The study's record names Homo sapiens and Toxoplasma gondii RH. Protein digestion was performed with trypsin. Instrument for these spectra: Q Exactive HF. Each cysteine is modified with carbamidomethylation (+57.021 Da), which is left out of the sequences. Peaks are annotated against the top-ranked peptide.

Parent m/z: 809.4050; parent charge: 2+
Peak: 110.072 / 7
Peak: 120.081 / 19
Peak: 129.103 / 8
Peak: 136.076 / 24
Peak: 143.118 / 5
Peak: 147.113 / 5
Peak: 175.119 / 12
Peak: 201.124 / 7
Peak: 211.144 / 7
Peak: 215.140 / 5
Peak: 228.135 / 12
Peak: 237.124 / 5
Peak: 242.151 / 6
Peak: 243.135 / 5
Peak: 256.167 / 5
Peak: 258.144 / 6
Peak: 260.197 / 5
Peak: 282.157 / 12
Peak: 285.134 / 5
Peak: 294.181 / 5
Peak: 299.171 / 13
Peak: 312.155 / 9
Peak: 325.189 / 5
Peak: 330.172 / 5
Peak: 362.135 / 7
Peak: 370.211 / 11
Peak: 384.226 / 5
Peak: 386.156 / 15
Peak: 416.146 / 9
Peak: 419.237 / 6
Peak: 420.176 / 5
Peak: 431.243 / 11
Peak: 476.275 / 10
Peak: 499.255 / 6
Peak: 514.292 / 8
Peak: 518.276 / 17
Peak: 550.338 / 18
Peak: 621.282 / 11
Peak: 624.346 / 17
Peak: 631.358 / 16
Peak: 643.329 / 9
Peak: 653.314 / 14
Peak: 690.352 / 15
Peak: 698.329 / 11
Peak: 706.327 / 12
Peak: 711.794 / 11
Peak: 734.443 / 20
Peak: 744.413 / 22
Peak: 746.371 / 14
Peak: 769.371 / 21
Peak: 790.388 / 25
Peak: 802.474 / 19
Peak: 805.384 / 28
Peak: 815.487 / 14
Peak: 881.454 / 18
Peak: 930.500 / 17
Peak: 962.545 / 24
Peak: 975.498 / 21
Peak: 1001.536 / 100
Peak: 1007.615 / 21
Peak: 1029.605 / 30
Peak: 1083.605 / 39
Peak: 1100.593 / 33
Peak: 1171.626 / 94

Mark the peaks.
immonium H (110.07), immonium F (120.08), y1-18 (129.10), y1 (147.11), int(AAV) (242.15), y2 (294.18), int(GAAV) (299.17), y3 (431.24), y4 (518.28), y5 (631.36), y7 (815.49), y8 (930.50), y9 (1001.54), y10-17 (1083.61), y10 (1100.59), y11 (1171.63)

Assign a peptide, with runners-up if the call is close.
GNM(ox)GAAVADALISHFK
Confidence in the match: 0.99